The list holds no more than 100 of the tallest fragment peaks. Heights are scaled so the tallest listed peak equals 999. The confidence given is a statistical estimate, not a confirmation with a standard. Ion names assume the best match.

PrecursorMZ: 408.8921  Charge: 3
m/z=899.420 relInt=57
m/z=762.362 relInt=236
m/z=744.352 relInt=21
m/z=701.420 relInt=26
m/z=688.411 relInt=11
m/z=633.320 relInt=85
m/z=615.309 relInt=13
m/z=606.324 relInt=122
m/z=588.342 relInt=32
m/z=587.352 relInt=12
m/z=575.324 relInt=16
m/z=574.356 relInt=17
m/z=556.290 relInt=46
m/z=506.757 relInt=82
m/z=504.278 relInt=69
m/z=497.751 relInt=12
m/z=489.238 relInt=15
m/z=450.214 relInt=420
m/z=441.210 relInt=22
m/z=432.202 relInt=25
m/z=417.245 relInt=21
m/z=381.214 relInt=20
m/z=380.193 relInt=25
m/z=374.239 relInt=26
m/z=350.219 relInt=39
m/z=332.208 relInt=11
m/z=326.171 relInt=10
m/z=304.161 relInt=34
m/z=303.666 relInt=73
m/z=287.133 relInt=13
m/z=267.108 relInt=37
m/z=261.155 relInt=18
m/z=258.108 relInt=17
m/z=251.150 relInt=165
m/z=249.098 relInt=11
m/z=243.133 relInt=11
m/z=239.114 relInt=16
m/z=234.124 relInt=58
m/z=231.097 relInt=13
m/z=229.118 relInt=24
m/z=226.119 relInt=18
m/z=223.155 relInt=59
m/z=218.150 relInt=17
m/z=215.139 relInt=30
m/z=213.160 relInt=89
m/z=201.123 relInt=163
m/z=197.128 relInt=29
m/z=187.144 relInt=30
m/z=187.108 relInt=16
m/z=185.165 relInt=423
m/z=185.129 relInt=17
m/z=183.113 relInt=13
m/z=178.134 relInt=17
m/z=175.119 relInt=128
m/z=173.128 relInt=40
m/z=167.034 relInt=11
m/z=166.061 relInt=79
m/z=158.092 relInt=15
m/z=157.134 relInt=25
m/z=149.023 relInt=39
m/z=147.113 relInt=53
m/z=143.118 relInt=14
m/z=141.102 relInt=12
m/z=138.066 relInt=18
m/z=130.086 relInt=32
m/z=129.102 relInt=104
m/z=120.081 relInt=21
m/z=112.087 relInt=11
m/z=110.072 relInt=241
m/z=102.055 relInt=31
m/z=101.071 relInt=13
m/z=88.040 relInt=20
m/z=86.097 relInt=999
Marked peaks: 86.097 [immonium L/I], 102.055 [immonium E], 110.072 [immonium H], 112.087 [immonium R-NH3], 158.092 [y1-NH3], 173.128 [SL-CO internal], 175.119 [y1], 183.113 [SL-H2O internal], 185.165 [a2], 201.123 [SL internal], 213.160 [b2], 215.139 [LE-CO internal], 223.155 [LH-CO internal], 239.114 [HE-CO internal], 243.133 [LE internal], 249.098 [HE-H2O internal], 251.150 [LH internal], 267.108 [HE internal], 287.133 [y2-NH3], 304.161 [y2], 350.219 [VLH internal], 380.193 [LHE internal], 417.245 [y3], 441.210 [y7-H2O^2], 450.214 [y7^2], 497.751 [y8-H2O^2], 504.278 [y4], 506.757 [y8^2], 556.290 [y9^2], 615.309 [y5-H2O], 633.320 [y5], 744.352 [y6-H2O], 762.362 [y6], 899.420 [y7]
Call: LVLHEESLER - almost certain, 99%
Modified residues: none; Elemental formula: C53H89N15O18; Calculated monoisotopic mass: 1223.6510 Da; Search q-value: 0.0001; From protein: Putative competence-damage inducible protein (cinA, A3DEA5); Location: 89-98; Organism: Acetivibrio thermocellus; Measured neutral mass: 1223.654 Da; Residues whose order the peaks leave open: none

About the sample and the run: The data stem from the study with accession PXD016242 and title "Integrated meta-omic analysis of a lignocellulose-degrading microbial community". Recorded for this sample: organism: SEM1b microbial consortium (Ruminiclostridium thermocellum, Coprothermobacter proteolyticus, Methanothermobacter thermautotrophicus and others); material: cells from culture; medium: spruce cellulose medium; time: 23 h. Proteins were proteolysed with trypsin. For these measurements the instrument was Q Exactive and fragmentation was done by HCD.